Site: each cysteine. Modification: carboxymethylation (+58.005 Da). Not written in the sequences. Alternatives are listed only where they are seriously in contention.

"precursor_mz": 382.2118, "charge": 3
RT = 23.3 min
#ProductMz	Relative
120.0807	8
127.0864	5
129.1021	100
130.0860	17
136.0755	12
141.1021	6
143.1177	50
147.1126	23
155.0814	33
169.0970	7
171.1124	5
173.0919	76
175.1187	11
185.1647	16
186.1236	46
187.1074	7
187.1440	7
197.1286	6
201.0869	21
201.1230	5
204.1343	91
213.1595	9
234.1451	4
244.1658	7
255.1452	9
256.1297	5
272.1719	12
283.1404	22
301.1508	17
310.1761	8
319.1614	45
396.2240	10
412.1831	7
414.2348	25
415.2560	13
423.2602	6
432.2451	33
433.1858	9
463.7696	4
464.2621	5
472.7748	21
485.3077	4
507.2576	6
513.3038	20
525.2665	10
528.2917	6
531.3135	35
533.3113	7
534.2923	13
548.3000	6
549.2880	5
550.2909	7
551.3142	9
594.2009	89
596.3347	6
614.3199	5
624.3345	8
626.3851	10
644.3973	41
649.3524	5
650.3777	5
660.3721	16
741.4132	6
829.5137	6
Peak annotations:
m/z 147.1126: y1 +K
m/z 472.7748: y8 2+
m/z 201.0869: b2 +AE
m/z 741.4132: b7
m/z 129.1021: y1-H2O
m/z 130.0860: y1-NH3
m/z 463.7696: y8-H2O 2+
m/z 464.2621: y8-NH3 2+
m/z 528.2917: y9-H2O 2+
m/z 256.1297: b5-H2O 2+
m/z 624.3345: b6-H2O
m/z 173.0919: a2
Match: AEEAKIVQEK, fairly high
Modifications: none
Chemical formula: C49H85N13O18
Error: +0.0 ppm
Bond coverage: 3 of 9

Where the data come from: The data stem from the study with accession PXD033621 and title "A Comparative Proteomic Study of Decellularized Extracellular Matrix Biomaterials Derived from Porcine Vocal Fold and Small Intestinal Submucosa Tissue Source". Organism(s): Sus scrofa. Experimental condition: material: vocal fold; treatment: native (not decellularized). Peptides were produced with trypsin as the protease. Acquired on Orbitrap Fusion.